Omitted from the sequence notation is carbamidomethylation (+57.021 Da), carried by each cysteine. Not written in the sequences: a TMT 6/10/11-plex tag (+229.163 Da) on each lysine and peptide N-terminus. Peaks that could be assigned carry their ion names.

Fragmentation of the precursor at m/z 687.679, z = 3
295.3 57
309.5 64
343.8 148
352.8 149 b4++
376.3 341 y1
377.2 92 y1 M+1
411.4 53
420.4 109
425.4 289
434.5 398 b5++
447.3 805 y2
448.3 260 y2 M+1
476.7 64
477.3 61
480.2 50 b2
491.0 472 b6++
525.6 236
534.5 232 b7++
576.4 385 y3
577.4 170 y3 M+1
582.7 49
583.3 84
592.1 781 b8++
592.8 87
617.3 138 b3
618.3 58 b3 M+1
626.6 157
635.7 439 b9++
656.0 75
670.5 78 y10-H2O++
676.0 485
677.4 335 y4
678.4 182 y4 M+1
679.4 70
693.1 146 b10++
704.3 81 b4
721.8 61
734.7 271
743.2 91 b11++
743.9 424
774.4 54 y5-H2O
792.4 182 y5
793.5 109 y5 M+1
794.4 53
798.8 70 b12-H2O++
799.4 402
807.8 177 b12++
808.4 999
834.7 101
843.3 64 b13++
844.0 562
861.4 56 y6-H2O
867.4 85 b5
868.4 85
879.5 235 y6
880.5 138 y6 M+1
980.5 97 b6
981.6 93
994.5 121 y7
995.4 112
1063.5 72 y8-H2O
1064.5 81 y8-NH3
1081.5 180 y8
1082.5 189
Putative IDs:
- YSHSYLSDSDTEAK | 0.99
PTMs: only the fixed ones
Molecular formula: C84[13C]8H139N19[15N]2O32
Calculated monoisotopic mass: 2060.0104 Da
Explained intensity: 58%
Backbone bonds with an ion: 12 of 13
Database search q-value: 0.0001
Source protein: Unconventional myosin-XVIIIa (MYO18A, Q92614)
Taxon: Homo sapiens
Precursor neutral mass: 2060.015 Da
Order taken from the database: Y1-S2

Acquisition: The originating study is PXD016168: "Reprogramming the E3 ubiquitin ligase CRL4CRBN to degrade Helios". Species: Homo sapiens. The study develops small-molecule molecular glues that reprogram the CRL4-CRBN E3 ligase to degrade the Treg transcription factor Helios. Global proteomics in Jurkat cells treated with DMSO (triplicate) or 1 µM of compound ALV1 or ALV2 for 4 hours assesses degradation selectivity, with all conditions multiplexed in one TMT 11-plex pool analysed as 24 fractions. Sample conditions: run type: fraction series; strain: Jurkat; material: cells; health: T-cell acute lymphoblastic leukemia cell line; time: 4 hours; tmt channels: vehicle (DMSO) x3, ALV1 1 µM, ALV2 1 µM; fraction: 3. For digestion, trypsin was used. Acquired on Orbitrap Fusion Lumos with CID. Fragment tolerance: 0.5 m/z.